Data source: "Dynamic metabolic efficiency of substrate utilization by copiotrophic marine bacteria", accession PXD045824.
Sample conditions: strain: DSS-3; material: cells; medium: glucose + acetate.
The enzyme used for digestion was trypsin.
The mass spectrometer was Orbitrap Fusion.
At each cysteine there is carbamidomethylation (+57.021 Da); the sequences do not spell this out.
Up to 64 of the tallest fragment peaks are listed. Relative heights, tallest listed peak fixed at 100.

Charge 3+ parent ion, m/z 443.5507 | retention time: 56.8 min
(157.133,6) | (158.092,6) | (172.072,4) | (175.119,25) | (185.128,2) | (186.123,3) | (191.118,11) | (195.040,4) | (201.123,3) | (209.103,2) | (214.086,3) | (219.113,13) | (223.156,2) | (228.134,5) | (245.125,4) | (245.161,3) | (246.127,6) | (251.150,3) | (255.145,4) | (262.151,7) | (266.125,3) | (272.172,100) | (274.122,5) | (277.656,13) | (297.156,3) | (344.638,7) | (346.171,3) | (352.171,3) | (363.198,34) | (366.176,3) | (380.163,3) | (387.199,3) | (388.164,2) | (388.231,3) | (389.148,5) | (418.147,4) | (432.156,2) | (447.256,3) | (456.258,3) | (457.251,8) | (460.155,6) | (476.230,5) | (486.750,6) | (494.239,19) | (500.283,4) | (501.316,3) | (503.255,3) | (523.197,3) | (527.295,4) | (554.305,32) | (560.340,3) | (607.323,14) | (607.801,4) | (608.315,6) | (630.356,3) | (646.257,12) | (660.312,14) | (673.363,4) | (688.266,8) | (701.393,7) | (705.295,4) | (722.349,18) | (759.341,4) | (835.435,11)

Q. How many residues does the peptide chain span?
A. Length: 13 residues.

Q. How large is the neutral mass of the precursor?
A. In daltons, 1327.630, from (m/z − 1.00728) × 3.

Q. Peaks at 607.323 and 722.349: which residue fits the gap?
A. For a gap of 115.026, the match is aspartate (D), with residue mass 115.027.

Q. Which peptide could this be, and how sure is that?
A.
#1 NGGGAHLDLMTSR, probability 99%

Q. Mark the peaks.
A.
- y3, 363.198
- y1, 175.119
- y4, 494.239
- y6, 722.349
- y5, 607.323
- y7, 835.435
- y2, 262.151
- y8^2, 486.750
- y1-NH3, 158.092
- y4-H2O, 476.230
- y12^2, 607.801
- b2, 172.072
- b8-NH3, 705.295
- y2-NH3, 245.125
- GAH internal, 266.125
- HLD internal, 366.176
- y3-NH3, 346.171
Probably mixed in: GGLCIDPR, charge 2, m/z 444.22; its peaks: b3 228.134, y2 272.172, y3 387.199, b4 388.164, y4 500.283, y5 660.312